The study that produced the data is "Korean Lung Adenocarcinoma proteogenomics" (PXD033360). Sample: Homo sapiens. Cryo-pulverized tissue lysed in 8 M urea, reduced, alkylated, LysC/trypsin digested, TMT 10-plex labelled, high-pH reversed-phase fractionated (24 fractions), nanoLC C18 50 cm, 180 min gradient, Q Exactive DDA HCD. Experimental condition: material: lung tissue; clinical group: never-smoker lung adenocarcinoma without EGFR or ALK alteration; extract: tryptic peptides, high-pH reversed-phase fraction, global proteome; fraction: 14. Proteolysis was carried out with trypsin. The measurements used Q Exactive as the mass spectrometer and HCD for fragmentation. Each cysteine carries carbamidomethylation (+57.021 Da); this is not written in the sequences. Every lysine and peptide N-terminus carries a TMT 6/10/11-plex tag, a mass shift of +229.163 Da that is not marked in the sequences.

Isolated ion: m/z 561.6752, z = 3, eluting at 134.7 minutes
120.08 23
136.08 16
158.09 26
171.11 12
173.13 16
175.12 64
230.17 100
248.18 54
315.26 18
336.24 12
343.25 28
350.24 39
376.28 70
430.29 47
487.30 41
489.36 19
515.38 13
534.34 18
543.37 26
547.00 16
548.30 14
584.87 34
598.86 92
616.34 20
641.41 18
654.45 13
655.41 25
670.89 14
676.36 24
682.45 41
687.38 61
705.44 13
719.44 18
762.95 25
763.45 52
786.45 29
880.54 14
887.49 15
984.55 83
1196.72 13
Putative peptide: LSLRPTVAELQAR
Certainty: secure, 99%
Theoretical neutral mass: 1682.0042 Da
Intensity explained: 67%
Protein: Phosphatase and actin regulator 2 (PHACTR2, O75167)
Residues whose order the peaks leave open: none
Annotation:
158.09  y1-NH3+
171.11  int. VA
175.12  y1+
230.17  whole tag
315.26  a1+
343.25  b1+
350.24  b4++
430.29  b2+
487.30  y4+
515.38  a3+
534.34  b8++
543.37  b3+
598.86  b9++
616.34  y5+
655.41  b10++
670.89  y12++
682.45  b4-NH3+
687.38  y6+
719.44  b11++
786.45  y7+
880.54  b6-NH3+
887.49  y8+
984.55  y9+
1196.72  b9+